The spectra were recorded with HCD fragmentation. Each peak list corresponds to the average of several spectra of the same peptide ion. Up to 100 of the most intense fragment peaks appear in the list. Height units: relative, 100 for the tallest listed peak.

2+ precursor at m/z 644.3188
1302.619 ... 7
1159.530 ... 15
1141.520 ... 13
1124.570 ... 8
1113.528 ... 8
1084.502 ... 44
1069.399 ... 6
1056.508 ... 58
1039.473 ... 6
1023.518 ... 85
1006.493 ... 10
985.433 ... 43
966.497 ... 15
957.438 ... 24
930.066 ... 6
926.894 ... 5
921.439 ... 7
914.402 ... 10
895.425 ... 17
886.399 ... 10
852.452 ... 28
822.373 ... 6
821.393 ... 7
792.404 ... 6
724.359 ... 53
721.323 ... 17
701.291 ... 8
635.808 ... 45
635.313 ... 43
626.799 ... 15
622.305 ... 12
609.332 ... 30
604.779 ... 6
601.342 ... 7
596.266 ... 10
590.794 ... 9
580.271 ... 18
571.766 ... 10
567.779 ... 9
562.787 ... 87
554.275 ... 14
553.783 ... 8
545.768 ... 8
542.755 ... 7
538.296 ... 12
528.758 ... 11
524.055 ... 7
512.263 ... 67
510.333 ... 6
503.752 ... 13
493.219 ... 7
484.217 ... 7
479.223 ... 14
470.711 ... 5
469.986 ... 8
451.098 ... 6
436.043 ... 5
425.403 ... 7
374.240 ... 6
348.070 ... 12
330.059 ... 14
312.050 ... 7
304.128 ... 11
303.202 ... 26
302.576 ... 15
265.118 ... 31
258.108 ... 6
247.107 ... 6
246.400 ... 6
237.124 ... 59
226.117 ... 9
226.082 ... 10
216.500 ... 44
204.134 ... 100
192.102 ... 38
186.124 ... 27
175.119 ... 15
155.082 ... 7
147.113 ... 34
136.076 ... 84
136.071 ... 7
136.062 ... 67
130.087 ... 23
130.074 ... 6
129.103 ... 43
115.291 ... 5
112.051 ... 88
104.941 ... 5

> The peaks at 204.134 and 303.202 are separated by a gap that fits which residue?
The difference is 99.068, which corresponds to valine (V), residue mass 99.068.

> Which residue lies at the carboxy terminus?
K, that is, lysine.

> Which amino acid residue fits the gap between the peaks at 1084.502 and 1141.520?
Observed 57.018, residue mass 57.021, matched to glycine (G).

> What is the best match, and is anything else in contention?
YTGNKDAAAAVGK plus a sodium ion in place of a proton (+21.982 Da), site not determined
Confidence in the match: 0.99
Other contenders: none in contention

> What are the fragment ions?
y1-H2O 129.103; y1-NH3 130.087; immonium Y 136.076; y1 147.113; y2-H2O 186.124; y2 204.134; a2 237.124; b2-H2O 247.107; b2 265.118; y3 303.202; b3-H2O 304.128; y4 374.240; b10-H2O 2+ 484.217; b10 2+ 493.219; y11-NH3 2+ 503.752; y11 2+ 512.263; b11 2+ 542.755; y12-H2O 2+ 553.783; y12-NH3 2+ 554.275; y12 2+ 562.787; precursor-H2O 2+ 635.313; precursor-NH3 2+ 635.808; b6 701.291; y8 724.359; y9 852.452; a9 886.399; b9 914.402; a10 957.438; y10 966.497; b10 985.433; y11-NH3 1006.493; y11 1023.518; a11 1056.508; b11 1084.502; a12 1113.528; y12 1124.570; b12 1141.520